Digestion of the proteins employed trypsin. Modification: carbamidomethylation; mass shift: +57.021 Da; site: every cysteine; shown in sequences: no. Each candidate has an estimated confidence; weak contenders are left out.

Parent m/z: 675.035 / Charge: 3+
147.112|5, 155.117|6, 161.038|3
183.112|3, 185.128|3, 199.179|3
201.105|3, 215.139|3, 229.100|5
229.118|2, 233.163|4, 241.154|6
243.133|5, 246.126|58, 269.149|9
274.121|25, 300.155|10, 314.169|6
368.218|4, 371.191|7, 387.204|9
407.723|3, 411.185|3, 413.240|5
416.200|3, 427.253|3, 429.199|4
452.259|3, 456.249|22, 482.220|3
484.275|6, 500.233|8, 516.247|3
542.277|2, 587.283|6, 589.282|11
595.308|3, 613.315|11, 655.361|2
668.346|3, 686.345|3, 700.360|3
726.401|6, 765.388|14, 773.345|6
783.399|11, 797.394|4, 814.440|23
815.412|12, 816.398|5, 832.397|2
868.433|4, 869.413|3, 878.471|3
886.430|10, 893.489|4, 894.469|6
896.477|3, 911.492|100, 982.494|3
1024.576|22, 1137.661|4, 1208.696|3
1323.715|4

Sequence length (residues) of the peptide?
A total of 18 residues.

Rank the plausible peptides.
CLIEALDAILPPTRPTDK
P(correct): 0.99
Other candidates: none close

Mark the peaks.
147.112 = y1 | 814.440 = y7 | 407.723 = y7^2 | 911.492 = y8 | 456.249 = y8^2 | 1024.576 = y9 | 1137.661 = y10 | 1208.696 = y11 | 1323.715 = y12 | 274.121 = b2 | 387.204 = b3 | 516.247 = b4 | 587.283 = b5 | 886.430 = b8 | 893.489 = y8-H2O | 894.469 = y8-NH3 | 246.126 = a2 | 185.128 = int. AL | 215.139 = int. IE-CO | 229.118 = int. LD | 243.133 = int. IE | 300.155 = int. ALD | 314.169 = int. IEA | 371.191 = int. ALDA | 413.240 = int. LDAI | 427.253 = int. LIEA | 429.199 = int. EALD | 452.259 = int. PPTR

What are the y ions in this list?
y1, y7, y8, y9, y10, y11 and y12.

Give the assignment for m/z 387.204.
m/z 387.204 is b3: the first 3 residues (CLI), charge 1+.

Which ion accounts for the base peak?
The signal at m/z 911.492 corresponds to y8, namely the last 8 residues (PPTRPTDK), charge 1+.